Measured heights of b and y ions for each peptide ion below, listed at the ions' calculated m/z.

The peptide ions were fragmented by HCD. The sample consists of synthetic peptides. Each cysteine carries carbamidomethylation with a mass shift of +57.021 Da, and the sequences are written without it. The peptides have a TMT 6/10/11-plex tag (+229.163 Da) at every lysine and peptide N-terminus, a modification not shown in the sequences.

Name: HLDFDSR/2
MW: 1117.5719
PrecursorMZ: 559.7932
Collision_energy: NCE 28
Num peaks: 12
175.119 4 y1
262.151 100 y2
367.229 6 b1
429.221 2 b5++
480.313 4 b2
524.246 16 y4
595.340 20 b3
639.273 2 y5
742.409 1 b4
752.357 3 y6
857.435 66 b5
944.468 2 b6

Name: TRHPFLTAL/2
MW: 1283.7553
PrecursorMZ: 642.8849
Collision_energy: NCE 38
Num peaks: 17
132.102 11 y1
203.139 17 y2
304.187 19 y3
331.218 3 b1
361.219 14 b4++
434.753 100 b5++
487.319 33 b2
491.295 69 b6++
541.819 72 b7++
564.339 14 y5
577.338 42 b8++
624.378 22 b3
661.392 6 y6
798.451 3 y7
868.499 11 b5
981.583 6 b6
1082.631 3 b7

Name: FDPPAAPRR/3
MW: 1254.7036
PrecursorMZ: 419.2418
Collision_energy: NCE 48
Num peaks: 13
175.119 100 y1
214.640 6 y3++
250.159 5 y4++
285.677 4 y5++
334.204 52 y6++
377.239 45 b1
382.730 6 y7++
428.273 7 y3
492.266 100 b2
499.310 4 y4
570.347 6 y5
589.318 10 b3
667.400 8 y6

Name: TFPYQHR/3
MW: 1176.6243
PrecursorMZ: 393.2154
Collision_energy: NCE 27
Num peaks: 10
156.593 4 y2++
175.119 12 y1
312.178 20 y2
331.218 18 b1
350.680 15 y5++
440.236 42 y3
478.286 100 b2
603.300 27 y4
700.353 5 y5
738.402 10 b4

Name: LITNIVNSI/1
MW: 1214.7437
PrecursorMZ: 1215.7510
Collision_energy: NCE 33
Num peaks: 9
333.177 1 y3
343.254 48 b1
456.338 47 b2
557.386 30 b3
671.429 100 b4
784.513 93 b5
883.581 55 b6
997.624 29 b7
1084.656 11 b8